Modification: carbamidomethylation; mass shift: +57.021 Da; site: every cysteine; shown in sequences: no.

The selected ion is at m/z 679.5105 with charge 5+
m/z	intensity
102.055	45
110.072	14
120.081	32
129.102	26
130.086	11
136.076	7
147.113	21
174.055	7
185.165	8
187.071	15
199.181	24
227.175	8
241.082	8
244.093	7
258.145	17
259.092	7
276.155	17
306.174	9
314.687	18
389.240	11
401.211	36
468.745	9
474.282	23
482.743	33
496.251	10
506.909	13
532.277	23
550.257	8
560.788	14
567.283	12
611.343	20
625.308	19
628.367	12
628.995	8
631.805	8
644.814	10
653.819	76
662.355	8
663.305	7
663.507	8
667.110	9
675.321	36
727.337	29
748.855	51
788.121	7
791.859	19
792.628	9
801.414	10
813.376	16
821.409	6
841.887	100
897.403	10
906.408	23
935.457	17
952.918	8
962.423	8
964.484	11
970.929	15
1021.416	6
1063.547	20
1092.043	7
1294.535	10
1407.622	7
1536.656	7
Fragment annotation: {"147.113": "y1 +K", "276.155": "y2 +E", "389.240": "y3 +L", "662.355": "y6 +MAA", "567.283": "y10++", "631.805": "y11++ +E", "675.321": "y12++ +S", "748.855": "y13++ +F", "813.376": "y14++ +E", "841.887": "y15++ +G", "970.929": "y17++ +EE", "474.282": "b4", "611.343": "b5 +H", "306.174": "b5++", "801.414": "b6 +W[+3.9949]", "401.211": "b6++", "964.484": "b7 +Y", "482.743": "b7++", "1063.547": "b8 +V", "532.277": "b8++", "560.788": "b9++ +G", "625.308": "b10++ +E", "653.819": "b11++ +G", "727.337": "b12++ +M[+15.9949]", "791.859": "b13++ +E", "129.102": "y1-H2O", "130.086": "y1-NH3", "258.145": "y2-H2O", "897.403": "y16-H2O++", "962.423": "y17-NH3++", "644.814": "b11-H2O++", "187.071": "GE internal", "241.082": "EE-H2O internal", "244.093": "GEG internal", "259.092": "EE internal", "102.055": "imm. E", "110.072": "imm. H", "120.081": "imm. F", "136.076": "imm. Y"}
Candidate sequences: {"RAFVHW[+3.9949]YVGEGM[+15.9949]EEGEFSEAREDMAALEK": "90%"}
Formula: C147H217N39O50S2; Precursor error: +2.5 ppm; Cleavages seen: 20 of 28; Order taken from the database: R1-V4, A20-D23, M24-A26

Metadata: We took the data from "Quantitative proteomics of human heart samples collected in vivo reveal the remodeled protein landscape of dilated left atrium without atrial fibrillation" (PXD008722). Taxonomy: Homo sapiens. The sample: material: right atrium biopsy; clinical group: mitral valve regurgitation; fraction: 10. Protease used: trypsin. Peptides were fragmented with HCD and the spectra were recorded on Q Exactive.